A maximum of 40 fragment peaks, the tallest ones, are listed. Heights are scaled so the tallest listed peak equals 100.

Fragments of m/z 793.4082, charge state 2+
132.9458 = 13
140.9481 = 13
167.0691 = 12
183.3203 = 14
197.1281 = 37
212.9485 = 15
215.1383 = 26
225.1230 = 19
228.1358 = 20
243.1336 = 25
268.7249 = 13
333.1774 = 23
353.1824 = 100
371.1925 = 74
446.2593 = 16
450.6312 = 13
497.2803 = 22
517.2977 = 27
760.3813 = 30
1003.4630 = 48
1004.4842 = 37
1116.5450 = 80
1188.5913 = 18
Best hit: EIQVIENN[Deamidated]QALADK [0.75] or EIQVIENNQ[Deamidated]ALADK [0.15] or EIQVIEN[Deamidated]NQALADK [0.05]
Source protein: Dipeptidyl-peptidase-4 (SAMN05444388_101522, A0A1M5GQZ5)
Position in protein: 450-463
Taxon: Flavobacterium johnsoniae
Observed mass: 1584.802 Da
Ions assigned, assuming the first: b3-H2O at 353.18; y10 at 1116.55; b3 at 371.19; y9 at 1003.46; y7 at 760.38; y5 at 517.30; a2 at 215.14; b2 at 243.13; y3 at 333.18; internal-QV at 228.14; b2-H2O at 225.12; y4 at 446.26

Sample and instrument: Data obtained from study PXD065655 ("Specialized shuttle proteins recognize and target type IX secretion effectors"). The sample was sourced from Flavobacterium johnsoniae. Sample conditions: strain: CJ1827 (streptomycin-resistant derivative of ATCC 17061); material: cell lysate; medium: Casitone Yeast Extract (CYE); extract: anti-GFP co-immunoprecipitation after DSSO cross-linking. Protein digestion was performed with trypsin. Mass spectrometer: Q Exactive Plus. Peaks come from MaxQuant's processed lists, in which most multiply charged fragments are given as 1+.